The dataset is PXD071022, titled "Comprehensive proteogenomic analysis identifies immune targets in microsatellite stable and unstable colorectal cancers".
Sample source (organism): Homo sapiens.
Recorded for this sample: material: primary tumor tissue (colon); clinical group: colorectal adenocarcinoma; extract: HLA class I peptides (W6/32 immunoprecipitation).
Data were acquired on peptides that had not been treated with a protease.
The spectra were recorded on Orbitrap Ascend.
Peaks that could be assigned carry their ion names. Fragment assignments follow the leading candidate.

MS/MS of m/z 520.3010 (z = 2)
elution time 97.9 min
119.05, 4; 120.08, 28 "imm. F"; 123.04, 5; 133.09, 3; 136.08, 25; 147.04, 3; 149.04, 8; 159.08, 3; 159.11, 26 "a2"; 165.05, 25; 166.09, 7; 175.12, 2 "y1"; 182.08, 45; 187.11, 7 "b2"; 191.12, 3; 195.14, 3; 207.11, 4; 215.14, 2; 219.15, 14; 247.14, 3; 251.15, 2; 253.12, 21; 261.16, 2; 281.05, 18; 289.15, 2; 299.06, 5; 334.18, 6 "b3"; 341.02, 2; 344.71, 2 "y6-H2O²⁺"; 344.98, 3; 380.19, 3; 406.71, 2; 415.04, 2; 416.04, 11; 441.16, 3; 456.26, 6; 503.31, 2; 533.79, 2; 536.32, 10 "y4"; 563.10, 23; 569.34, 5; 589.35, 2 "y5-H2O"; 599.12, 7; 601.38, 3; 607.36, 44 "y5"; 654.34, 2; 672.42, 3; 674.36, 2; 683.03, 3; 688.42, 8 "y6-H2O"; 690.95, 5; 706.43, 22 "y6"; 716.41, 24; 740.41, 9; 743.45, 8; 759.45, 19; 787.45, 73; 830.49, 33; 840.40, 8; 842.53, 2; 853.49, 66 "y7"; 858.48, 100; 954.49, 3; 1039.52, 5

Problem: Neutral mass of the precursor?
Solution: 1038.587 Da, calculated as (m/z − 1.00728) × 2.

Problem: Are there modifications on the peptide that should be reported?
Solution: Nope.

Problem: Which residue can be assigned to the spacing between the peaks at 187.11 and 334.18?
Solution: A gap of 147.07 fits phenylalanine (F), residue mass 147.07.

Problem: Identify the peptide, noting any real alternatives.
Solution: SVFVATFLR - 99%
Apparently also in the isolation window: DAIRLFAAY (2+, m/z 520.28): y1 182.08, y2 253.12, b4 456.26, b5 569.34, b6 716.41, y6 740.41, b7 787.45, b8 858.48